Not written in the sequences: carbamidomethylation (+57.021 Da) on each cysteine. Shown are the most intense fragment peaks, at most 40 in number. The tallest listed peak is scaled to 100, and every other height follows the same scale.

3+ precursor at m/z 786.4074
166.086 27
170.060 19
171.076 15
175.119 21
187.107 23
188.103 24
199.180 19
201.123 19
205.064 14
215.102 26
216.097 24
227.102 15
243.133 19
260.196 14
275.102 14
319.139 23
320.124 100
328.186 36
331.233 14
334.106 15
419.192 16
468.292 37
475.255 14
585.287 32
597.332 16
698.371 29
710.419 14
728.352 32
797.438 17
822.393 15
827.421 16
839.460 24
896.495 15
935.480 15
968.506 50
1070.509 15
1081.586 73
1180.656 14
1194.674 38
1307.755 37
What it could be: unidentified
Observed mass: 2356.200 Da

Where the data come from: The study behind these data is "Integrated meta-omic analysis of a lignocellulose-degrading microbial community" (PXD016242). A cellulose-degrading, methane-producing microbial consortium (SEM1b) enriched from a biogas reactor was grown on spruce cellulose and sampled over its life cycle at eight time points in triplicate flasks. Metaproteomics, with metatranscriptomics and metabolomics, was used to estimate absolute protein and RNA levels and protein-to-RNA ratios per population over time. Sample details: organism: SEM1b microbial consortium (Ruminiclostridium thermocellum, Coprothermobacter proteolyticus, Methanothermobacter thermautotrophicus and others); material: cells from culture; medium: spruce cellulose medium; time: 18 h. Enzyme: trypsin. Fragmentation by HCD; spectra measured on Q Exactive.